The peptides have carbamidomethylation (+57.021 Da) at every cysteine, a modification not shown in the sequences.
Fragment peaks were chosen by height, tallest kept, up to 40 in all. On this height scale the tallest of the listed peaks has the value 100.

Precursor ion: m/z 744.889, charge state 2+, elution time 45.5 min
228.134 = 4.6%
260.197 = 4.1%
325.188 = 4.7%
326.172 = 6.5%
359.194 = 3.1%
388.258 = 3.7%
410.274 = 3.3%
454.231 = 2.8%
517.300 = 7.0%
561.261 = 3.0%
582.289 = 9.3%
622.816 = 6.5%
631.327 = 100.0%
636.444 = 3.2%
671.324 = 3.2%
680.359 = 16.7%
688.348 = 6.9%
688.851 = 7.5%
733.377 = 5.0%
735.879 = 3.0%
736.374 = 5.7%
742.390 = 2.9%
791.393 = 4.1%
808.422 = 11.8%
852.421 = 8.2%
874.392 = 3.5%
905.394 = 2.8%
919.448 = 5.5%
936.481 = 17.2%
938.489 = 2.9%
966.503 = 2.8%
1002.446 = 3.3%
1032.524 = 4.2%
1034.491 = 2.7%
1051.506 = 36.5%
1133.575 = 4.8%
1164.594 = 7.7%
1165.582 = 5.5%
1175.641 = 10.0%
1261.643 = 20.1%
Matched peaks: nothing assigned
Peptide call: unknown

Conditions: Organism(s): Adineta vaga. Sample conditions: material: whole animal soluble protein extract. Cleavage enzyme: trypsin. Instrument of acquisition: timsTOF Pro.